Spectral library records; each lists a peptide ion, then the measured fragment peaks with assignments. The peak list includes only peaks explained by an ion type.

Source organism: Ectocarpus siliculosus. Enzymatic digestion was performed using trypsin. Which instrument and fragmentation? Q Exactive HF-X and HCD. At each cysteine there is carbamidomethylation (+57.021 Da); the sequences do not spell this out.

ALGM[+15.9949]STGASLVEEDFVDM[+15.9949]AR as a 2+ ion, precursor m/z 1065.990
157.1338[18%] (a2)
175.1189[33%] (y1)
185.1293[15%] (b2)
205.0640[29%] (internal GM[+15.9949])
242.1496[60%] (b3)
329.1914[17%] (y3-CH4SO)
389.1855[49%] (b4)
393.1918[42%] (y3)
508.2182[42%] (y4)
607.2866[18%] (y5)
690.3565[19%] (y6-CH4SO)
705.3246[19%] (b8)
754.3533[40%] (y6)
869.3844[30%] (y7)
934.4304[18%] (y8-CH4SO)
998.4227[42%] (y8)
1063.4716[48%] (y9-CH4SO)
1127.4657[100%] (y9)
1162.5388[41%] (y10-CH4SO)
1226.5365[93%] (y10)
1275.6229[24%] (y11-CH4SO)
1339.6195[46%] (y11)
1362.6578[46%] (y12-CH4SO)
1426.6505[86%] (y12)
1433.6877[19%] (y13-CH4SO)
1490.7131[38%] (y14-CH4SO)
1497.6912[26%] (y13)
1554.7104[64%] (y14)
1655.7529[29%] (y15)
1742.8048[30%] (y16)
Confidence: 0.99